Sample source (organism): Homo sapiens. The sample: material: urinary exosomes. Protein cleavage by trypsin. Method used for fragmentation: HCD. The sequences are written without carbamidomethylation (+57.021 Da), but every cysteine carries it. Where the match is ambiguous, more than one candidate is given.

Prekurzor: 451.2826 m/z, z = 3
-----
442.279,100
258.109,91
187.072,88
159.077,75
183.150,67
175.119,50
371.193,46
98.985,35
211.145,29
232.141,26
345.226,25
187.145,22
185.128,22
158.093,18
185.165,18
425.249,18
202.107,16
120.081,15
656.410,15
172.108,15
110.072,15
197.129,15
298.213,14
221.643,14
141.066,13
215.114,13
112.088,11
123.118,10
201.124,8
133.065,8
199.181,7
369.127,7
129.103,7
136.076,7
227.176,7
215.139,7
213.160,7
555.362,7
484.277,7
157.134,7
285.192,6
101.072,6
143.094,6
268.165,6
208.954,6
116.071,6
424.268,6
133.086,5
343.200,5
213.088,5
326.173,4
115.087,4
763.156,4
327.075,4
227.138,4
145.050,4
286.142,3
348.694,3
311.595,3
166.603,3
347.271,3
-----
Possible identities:
* DAALIVITLPIGR: 0.99
PTMs: none | Theoretical neutral mass: 1350.8235 Da | Protein match: Solute carrier family 12 member 3 (SLC12A3, P55017) | Position in protein: 969-981 | Observed mass: 1350.826 Da | Residues whose order the peaks leave open: D1-A2, V6-I7
Peak annotations: y4 442.279, b3 258.109, b2 187.072, a2 159.077, internal-LP-CO 183.150, y1 175.119, b4 371.193, internal-LP 211.145, y2 232.141, y3 345.226, internal-IT-CO 187.145, internal-AL 185.128, y1-NH3 158.093, internal-IV-CO 185.165, y4-NH3 425.249, y6 656.410, internal-IT-H2O 197.129, internal-ALI 298.213, y4^2 221.643, y2-NH3 215.114, Imm-R-NH3 112.088, internal-LI-CO 199.181, internal-LI 227.176, internal-IT 215.139, internal-IV 213.160, y5 555.362, b5 484.277, internal-AL-CO 157.134, internal-PIG 268.165, y4-H2O 424.268, a4 343.200